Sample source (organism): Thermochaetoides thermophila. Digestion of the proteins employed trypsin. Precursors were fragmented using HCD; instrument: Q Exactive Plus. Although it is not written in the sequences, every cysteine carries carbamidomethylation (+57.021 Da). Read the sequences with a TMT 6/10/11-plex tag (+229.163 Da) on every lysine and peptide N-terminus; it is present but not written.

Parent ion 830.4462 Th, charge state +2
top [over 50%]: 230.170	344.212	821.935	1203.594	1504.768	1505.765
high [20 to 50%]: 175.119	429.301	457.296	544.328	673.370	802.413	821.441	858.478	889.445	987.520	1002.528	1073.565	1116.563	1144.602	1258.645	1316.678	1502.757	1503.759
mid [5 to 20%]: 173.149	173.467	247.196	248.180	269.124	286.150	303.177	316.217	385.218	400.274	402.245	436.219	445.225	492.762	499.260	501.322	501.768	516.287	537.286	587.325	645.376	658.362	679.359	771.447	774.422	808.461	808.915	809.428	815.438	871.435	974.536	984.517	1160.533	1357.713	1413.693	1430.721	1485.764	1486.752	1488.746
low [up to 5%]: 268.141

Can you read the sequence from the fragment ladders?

Taking the precursor at m/z 830.4462 with its charge of 2+, we get a neutral mass of 1658.878 Da.

Reading from the C-terminal end, the y series starts at water plus a proton (19.018):
y1 175.119: +156.101 = R
y2 303.177: +128.058 = Q
y3 402.245: +99.068 = V
y4 516.287: +114.042 = N
y5 587.325: +71.038 = A
y6 658.362: +71.037 = A
y7 771.447: +113.085 = L/I
y8 858.478: +87.031 = S
y9 987.520: +129.042 = E
y10 1116.563: +129.043 = E
y11 1203.594: +87.031 = S
y12 1316.678: +113.084 = L/I
MH+ minus the last y ion: 343.21 = N with the terminal +229.16

b series, read from the N-terminus, beginning at a proton (1.007):
b1 344.212: +343.205 = N with the terminal +229.16
b2 457.296: +113.084 = L/I
b3 544.328: +87.032 = S
b4 673.370: +129.042 = E
b5 802.413: +129.043 = E
b6 889.445: +87.032 = S
b7 1002.528: +113.083 = L/I
b8 1073.565: +71.037 = A
b9 1144.602: +71.037 = A
b10 1258.645: +114.043 = N
b11 1357.713: +99.068 = V
b12 1485.764: +128.051 = Q
From the last b ion up to MH+ less water: 156.11 = R

Match: NLSEESLAANVQR, calculated mass 1658.879 Da. The masses do not tell L from I, so that choice is not read from the ladders.

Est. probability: 99%
Fragment assignments: y1 = 175.119, cleaved tag = 230.170, y2-NH3 = 286.150, y2 = 303.177, a1 = 316.217, b1 = 344.212, y3-NH3 = 385.218, y3 = 402.245, a2 = 429.301, b2 = 457.296, y4-NH3 = 499.260, y4 = 516.287, b3 = 544.328, y5 = 587.325, a4 = 645.376, y6 = 658.362, b4 = 673.370, y7 = 771.447, a5 = 774.422, b5 = 802.413, parent-H2O²⁺ = 821.441, parent-NH3²⁺ = 821.935, y8 = 858.478, b6-H2O = 871.435, b6 = 889.445, a7 = 974.536, b7-H2O = 984.517, y9 = 987.520, b7 = 1002.528, b8 = 1073.565, y10 = 1116.563, b9 = 1144.602, y11 = 1203.594, b10 = 1258.645, y12 = 1316.678, b11 = 1357.713, b12 = 1485.764